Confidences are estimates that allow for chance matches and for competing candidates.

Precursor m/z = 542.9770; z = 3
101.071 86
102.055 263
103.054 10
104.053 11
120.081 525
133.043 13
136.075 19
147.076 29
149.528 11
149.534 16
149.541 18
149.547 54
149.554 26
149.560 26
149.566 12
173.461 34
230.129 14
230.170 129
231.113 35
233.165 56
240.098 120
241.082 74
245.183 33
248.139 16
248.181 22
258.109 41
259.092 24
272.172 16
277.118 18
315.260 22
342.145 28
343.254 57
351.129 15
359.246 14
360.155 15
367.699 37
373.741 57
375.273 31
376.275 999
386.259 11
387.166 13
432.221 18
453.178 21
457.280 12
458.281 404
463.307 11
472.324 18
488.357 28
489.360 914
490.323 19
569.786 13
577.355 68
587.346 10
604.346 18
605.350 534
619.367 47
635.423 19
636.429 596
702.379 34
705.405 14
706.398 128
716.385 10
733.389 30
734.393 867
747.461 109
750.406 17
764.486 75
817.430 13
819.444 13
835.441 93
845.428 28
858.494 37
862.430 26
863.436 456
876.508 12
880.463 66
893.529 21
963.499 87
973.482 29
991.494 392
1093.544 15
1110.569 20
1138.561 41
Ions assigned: y1 +K[+229.1629] (376.275); y2 +L (489.360); y2²⁺ (245.183); y3 +F (636.429); y4 +Q (764.486); y5 +E (893.529); b1 +[+229.1629]-I (343.254); b2 +D (458.281); b3 +F (605.350); b4 +E (734.393); b5 +E (863.436); b6 +Q (991.494); b7 +F (1138.561); y1-NH3 (359.246); y4-NH3 (747.461); y5-NH3 (876.508); b4-H2O (716.385); b5-H2O (845.428); b6-H2O (973.482); a1 (315.260); a3 (577.355); a4 (706.398); a5 (835.441); a6 (963.499); a7 (1110.569); EQ-H2O internal (240.098); EE-H2O internal (241.082); EQ internal (258.109); EE internal (259.092); FE internal (277.118); immonium Q (101.071); immonium E (102.055); immonium F (120.081); intact tag (230.170)
Interpretation: [+229.1629]-IDFEEQFLK[+229.1629]
Conf.: 0.99
Elemental formula: C71[13C]8H121N13[15N]2O21
Matched intensity: 86%
Cleavages seen: 8 of 8
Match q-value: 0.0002
Species: Homo sapiens
Order not shown by the fragments: none

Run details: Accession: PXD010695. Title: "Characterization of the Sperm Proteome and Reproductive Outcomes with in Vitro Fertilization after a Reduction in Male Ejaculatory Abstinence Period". Source species: Homo sapiens. Experimental condition: material: sperm from semen; clinical group: normal. Proteolytic enzyme: trypsin. Instrument: Orbitrap Fusion, HCD.